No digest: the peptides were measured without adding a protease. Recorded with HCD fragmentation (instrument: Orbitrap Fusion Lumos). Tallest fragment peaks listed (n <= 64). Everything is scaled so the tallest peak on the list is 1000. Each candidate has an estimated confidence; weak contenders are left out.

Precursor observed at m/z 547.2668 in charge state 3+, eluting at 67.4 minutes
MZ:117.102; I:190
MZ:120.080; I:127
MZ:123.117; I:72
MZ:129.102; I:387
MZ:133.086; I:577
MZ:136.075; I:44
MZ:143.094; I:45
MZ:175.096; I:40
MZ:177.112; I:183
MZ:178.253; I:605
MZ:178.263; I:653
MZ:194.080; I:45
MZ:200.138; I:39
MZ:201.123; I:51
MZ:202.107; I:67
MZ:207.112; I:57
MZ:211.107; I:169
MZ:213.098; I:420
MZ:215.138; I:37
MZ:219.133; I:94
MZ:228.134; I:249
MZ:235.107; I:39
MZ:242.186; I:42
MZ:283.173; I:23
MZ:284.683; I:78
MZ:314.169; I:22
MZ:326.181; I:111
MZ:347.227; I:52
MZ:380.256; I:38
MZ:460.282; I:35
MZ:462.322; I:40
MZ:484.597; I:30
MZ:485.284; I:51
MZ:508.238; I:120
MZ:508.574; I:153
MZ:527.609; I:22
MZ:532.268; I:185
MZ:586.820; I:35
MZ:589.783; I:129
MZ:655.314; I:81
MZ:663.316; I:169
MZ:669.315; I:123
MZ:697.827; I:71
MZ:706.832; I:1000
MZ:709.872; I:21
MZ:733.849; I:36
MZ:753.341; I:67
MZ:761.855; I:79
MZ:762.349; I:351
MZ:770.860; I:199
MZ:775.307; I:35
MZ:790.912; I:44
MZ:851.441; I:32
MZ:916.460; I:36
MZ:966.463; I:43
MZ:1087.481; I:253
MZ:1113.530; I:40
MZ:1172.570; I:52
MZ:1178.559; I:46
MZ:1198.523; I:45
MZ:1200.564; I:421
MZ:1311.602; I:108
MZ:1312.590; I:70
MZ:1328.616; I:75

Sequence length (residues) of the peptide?
Length: 14 residues.

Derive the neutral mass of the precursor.
With 1.00728 as the proton mass, (m/z − 1.00728) × 3 = 1638.779 Da.

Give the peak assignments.
120.080 imm F; 200.138 a2; 211.107 b2-NH3; 213.098 y2; 228.134 b2; 326.181 y3; 532.268 y9^2; 589.783 y10^2; 655.314 y6-H2O; 663.316 y11^2; 697.827 y12-H2O^2; 706.832 y12^2; 761.855 y13-H2O^2; 762.349 y13-NH3^2; 770.860 y13^2; 916.460 y8; 1178.559 y10

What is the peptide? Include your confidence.
VQSFDFSRAFELHG (confidence 0.99)

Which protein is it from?
Laminin subunit alpha-1 (LAMA1, P25391), residues 3051 to 3064.

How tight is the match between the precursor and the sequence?
The error is -0.3 ppm, given a calculated m/z of 547.2670.

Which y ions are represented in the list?
y2, y3, y8, y9, y10, y11, y12 and y13.

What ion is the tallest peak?
The ion observed at m/z 706.832 is y12^2. It represents the last 12 residues (SFDFSRAFELHG), charge 2+.